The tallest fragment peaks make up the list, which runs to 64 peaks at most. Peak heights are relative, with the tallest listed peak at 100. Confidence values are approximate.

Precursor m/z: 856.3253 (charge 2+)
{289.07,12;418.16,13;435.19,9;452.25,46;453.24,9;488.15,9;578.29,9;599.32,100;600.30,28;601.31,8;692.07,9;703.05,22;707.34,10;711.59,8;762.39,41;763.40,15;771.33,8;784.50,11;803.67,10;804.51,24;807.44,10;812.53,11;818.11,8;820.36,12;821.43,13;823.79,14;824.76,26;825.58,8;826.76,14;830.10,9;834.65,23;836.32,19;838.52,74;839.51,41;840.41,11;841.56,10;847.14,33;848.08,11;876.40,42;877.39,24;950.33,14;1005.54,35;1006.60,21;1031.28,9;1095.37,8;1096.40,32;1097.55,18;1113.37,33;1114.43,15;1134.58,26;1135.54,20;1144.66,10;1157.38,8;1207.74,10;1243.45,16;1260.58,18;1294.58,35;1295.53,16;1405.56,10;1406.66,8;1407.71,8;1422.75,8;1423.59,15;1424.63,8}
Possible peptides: {"C(pam)DQC(cam)EENYFYNR": "70%", "anything else": "30%"}
Peak labels: 289.07 -> y2; 418.16 -> b3; 452.25 -> y3; 453.24 -> y3 M+1; 578.29 -> b4; 599.32 -> y4; 600.30 -> y4 M+1; 707.34 -> b5; 711.59 -> y10++; 762.39 -> y5; 763.40 -> y5 M+1; 818.11 -> b6-H2O; 836.32 -> b6; 847.14 -> p-H2O++; 876.40 -> y6; 877.39 -> y6 M+1; 950.33 -> b7; 1005.54 -> y7; 1006.60 -> y7 M+1; 1095.37 -> b8-H2O; 1096.40 -> b8-NH3; 1097.55 -> b8-NH3 M+1; 1113.37 -> b8; 1114.43 -> b8 M+1; 1134.58 -> y8; 1135.54 -> y8 M+1; 1243.45 -> b9-NH3; 1260.58 -> b9; 1294.58 -> y9; 1295.53 -> y9 M+1; 1405.56 -> b10-H2O or y10-NH3; 1422.75 -> y10; 1423.59 -> b10; 1424.63 -> b10 M+1

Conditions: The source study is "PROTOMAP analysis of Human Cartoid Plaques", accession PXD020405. Taxon: Homo sapiens. Sample conditions: material: carotid atherosclerotic plaque tissue; clinical group: carotid atherosclerosis; method: SDS-PAGE in-gel tryptic digest, label-free LC-MS/MS; fraction: gel band 2. Cleaved with trypsin. The fragments were produced by CID. Fragment m/z values are accurate only to about 0.5.